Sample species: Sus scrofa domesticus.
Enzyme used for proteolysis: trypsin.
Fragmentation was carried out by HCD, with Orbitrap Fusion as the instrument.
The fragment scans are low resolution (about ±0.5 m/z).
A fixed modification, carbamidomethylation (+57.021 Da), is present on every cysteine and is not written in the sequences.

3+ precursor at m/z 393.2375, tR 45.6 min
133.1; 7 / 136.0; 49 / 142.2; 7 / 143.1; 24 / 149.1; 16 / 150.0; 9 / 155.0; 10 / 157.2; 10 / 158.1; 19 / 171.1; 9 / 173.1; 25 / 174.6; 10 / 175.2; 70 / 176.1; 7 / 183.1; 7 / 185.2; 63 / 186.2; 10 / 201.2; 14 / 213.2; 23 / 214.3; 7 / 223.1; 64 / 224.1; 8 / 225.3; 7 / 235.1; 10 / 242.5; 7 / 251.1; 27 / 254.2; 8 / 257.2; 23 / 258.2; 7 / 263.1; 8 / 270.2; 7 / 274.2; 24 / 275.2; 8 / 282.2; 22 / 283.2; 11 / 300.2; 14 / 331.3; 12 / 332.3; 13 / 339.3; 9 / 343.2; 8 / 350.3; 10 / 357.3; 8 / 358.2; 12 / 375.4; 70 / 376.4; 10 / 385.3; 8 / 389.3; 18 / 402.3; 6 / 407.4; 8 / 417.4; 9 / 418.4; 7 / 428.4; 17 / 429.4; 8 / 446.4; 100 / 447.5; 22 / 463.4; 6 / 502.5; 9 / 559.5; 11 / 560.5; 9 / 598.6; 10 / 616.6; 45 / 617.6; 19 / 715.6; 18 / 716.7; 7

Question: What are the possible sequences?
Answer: LVSYVGLATVR (firm, 99%)

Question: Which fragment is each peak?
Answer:
136.0 → imm. Y
157.2 → y1-H2O+
175.2 → y1+
185.2 → a2+
213.2 → b2+
257.2 → y2-NH3+
274.2 → y2+
300.2 → b3+
357.3 → y3-H2O+
375.4 → y3+
376.4 → y3+ 13C
402.3 → b8++
428.4 → y4-H2O+
446.4 → y4+
447.5 → y4+ 13C
463.4 → b4+
502.5 → b10++
559.5 → y5+
616.6 → y6+
617.6 → y6+ 13C
715.6 → y7+
716.7 → y7+ 13C

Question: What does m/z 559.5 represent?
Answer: m/z 559.5 = y5+; the last 5 residues (LATVR), charge 1+.